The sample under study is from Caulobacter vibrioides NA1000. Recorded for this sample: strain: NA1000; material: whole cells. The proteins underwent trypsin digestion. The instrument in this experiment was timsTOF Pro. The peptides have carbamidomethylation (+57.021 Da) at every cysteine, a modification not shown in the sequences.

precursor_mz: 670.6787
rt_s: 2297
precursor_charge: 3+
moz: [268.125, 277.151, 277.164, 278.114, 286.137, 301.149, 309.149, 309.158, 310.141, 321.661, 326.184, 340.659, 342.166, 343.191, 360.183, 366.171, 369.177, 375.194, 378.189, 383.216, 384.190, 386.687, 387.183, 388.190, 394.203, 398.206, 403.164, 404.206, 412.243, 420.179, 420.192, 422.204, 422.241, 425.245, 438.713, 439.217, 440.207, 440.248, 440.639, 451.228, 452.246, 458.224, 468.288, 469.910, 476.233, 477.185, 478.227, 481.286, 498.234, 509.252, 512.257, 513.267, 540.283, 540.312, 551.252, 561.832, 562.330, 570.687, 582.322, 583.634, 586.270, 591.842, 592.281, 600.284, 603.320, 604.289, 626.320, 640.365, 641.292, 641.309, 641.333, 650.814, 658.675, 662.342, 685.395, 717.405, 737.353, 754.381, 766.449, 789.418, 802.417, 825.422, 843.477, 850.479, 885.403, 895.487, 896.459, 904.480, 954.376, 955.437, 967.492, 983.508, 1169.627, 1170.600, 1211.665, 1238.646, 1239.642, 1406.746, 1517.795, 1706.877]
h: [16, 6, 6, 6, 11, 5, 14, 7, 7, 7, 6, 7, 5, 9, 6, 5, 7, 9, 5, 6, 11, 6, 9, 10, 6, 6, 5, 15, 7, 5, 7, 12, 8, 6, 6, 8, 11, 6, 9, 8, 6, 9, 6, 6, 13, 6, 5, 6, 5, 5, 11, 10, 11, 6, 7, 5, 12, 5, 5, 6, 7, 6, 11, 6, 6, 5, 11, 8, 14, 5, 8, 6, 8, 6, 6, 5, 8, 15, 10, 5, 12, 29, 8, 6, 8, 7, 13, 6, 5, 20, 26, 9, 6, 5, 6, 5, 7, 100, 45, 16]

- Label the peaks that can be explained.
  1406.746 y_14, 1517.795 y_15-NH3, 825.422 y_7, 967.492 y_9, 1706.877 b_18, 404.206 y_7-H2O 2+, 754.381 y_6, 641.292 y_5, 476.233 b_5, 896.459 y_8, 512.257 y_4, 286.137 b_3-H2O, 458.224 b_5-H2O, 375.194 y_3, 387.183 b_4-H2O, 451.228 int(ALEH), 737.353 y_6-NH3, 369.177 y_6-NH3 2+, 1239.642 b_14-NH3, 904.480 y_18 2+, 440.248 int(PAASL), 1238.646 y_12, 301.149 int(TAQ), 604.289 b_6

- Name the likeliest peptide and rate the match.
  TTTTAQPAASLAAALEHAER
Estimated probability: 0.99
Next best: none

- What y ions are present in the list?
  y3, y4, y5, y6, y7, y8, y9, y12, y14 and y18.

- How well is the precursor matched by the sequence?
  Error -1.7 ppm vs. calculated m/z 670.6799.

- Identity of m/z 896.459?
  Assignment for m/z 896.459: y_8, i.e. the last 8 residues (AALEHAER), charge 1+.